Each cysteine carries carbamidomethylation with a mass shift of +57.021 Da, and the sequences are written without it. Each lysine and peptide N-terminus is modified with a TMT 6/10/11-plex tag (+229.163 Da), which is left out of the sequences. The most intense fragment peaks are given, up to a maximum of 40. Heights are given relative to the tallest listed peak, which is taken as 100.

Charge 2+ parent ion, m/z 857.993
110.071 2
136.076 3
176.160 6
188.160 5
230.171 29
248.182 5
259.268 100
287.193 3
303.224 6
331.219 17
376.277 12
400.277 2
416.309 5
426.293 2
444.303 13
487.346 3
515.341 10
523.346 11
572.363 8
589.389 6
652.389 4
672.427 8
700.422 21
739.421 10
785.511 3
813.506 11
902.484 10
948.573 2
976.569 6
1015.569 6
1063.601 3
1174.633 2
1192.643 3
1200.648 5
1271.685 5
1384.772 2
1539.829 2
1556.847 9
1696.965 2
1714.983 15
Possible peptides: {"TLAGQLYSEFK": "99%"}
PTMs: only the fixed ones; Chemical formula: C74[13C]8H129N15[15N]2O22; Theoretical neutral mass: 1713.9707 Da; Explained intensity: 62%; Bonds covered: 10 of 10; Source protein: UvrABC system protein B (uvrB, P37954); Protein's organism: Bacillus subtilis; Measured neutral mass: 1713.971 Da
Assigned peaks: 136.08 Imm-Y, 230.17 intact tag, 303.22 a1, 331.22 b1, 376.28 y1, 416.31 a2, 426.29 b2-H2O, 444.30 b2, 487.35 a3, 515.34 b3, 523.35 y2, 572.36 b4, 652.39 y3, 672.43 a5, 700.42 b5, 739.42 y4, 785.51 a6, 813.51 b6, 902.48 y5, 948.57 a7, 976.57 b7, 1015.57 y6, 1063.60 b8, 1174.63 b9-H2O, 1192.64 b9, 1200.65 y8, 1271.69 y9, 1384.77 y10, 1714.98 precursor

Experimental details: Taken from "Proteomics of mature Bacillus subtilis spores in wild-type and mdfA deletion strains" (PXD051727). Source organism: Bacillus subtilis PY79. The protease here was trypsin. Measurements were performed with Orbitrap Fusion as the instrument.